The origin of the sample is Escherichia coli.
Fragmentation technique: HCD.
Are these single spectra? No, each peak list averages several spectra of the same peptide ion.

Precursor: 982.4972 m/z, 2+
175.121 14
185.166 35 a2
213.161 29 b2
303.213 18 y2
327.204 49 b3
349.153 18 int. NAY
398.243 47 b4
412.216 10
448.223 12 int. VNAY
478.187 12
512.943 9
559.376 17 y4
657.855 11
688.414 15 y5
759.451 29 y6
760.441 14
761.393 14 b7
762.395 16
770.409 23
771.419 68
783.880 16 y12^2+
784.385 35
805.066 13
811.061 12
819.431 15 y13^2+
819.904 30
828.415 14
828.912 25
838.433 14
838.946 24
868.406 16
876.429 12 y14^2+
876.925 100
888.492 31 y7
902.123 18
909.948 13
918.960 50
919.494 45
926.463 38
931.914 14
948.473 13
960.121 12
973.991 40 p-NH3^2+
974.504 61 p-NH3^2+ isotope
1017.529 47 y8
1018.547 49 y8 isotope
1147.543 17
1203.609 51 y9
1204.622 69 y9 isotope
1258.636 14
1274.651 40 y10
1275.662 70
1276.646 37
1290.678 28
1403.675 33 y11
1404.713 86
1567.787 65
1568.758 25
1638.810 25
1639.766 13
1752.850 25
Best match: IVNAYEAWEEAEQKRK, 0.99
Mods: none
Theoretical neutral mass: 1962.9799 Da
Backbone bonds with an ion: 12 of 15
Order not fixed by the main ion series: I1-V2, Q13-K14, R15-K16